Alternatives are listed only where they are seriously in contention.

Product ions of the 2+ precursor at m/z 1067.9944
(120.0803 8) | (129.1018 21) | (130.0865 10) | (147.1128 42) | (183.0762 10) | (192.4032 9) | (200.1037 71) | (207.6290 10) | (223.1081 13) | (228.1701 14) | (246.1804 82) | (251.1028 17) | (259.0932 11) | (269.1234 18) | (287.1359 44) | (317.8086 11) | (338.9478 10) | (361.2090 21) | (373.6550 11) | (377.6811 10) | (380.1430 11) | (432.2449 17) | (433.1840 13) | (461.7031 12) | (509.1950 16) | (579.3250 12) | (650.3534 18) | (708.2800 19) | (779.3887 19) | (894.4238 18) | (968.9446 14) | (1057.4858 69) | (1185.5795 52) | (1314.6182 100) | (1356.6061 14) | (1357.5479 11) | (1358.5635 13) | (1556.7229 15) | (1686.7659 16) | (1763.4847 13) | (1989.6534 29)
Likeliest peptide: AQSYEEIEKYDEAFADVK
Confidence in the match: confident, 99%
Runners-up: none
PTMs: none
Labelled peaks:
1314.6182	y11
246.1804	y2
200.1037	b2
1057.4858	y9
1185.5795	y10
287.1359	b3
147.1128	y1
361.2090	y3
129.1018	y1-H2O
708.2800	b6
779.3887	y7
894.4238	y8
269.1234	b3-H2O
650.3534	y6
432.2449	y4
251.1028	int. SY
1356.6061	b11
228.1701	y2-H2O
223.1081	int. SY-CO
259.0932	int. EE
380.1430	int. SYE
130.0865	y1-NH3
183.0762	b2-NH3
120.0803	Imm-F

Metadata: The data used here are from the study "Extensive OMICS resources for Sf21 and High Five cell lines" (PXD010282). Species in the dataset: Spodoptera frugiperda and Trichoplusia ni. The sample: strain: High Five; material: cells; extract: tryptic peptides, high pH reversed-phase prefractionated; method: MaxQuant Andromeda peak list, HCD FTMS. Peptides were generated by digestion with trypsin. Peaks come from MaxQuant's processed lists, in which most multiply charged fragments are given as 1+.